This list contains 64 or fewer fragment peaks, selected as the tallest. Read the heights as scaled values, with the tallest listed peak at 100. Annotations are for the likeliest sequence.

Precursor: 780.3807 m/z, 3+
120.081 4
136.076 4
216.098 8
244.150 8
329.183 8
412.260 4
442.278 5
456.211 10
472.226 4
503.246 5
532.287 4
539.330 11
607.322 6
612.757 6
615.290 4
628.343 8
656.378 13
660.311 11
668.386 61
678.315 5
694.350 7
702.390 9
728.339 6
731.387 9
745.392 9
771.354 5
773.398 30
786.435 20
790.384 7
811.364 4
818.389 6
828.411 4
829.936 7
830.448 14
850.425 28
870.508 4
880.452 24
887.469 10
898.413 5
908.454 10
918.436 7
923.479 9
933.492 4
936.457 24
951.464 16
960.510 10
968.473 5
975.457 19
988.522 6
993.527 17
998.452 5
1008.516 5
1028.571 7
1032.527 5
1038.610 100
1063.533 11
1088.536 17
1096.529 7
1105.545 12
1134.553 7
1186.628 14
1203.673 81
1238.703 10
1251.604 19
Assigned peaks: 532.29 y(4)+, 790.38 y(6)+ +EE, 918.44 y(7)+ +Q, 975.46 y(8)+ +G, 1088.54 y(9)+ +L, 660.31 b(5)+, 773.40 b(6)+ +I, 936.46 b(7)+ +Y, 1251.60 b(10)+ +VTD, 120.08 imm. F, 136.08 imm. Y
Candidate peptides:
#1 RGDW[+31.9898]LIYVTDLGQEEHFTK, very low
Neutral mass: 2338.120 Da

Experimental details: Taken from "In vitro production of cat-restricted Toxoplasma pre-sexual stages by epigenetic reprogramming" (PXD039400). Organisms in this study: Homo sapiens and Toxoplasma gondii RH. Conditions of this sample: strain: RH AP2XII-1 mAID / AP2XI-2 mAID; material: infected human foreskin fibroblast cells; genotype: AP2XII-1 and AP2XI-2 conditional double knockdown (auxin-inducible degron); treatment: indole-3-acetic acid (AP2 depletion); time: 48 h; medium: DMEM with 10% fetal bovine serum. The enzyme used for digestion was trypsin. Acquired on Q Exactive HF.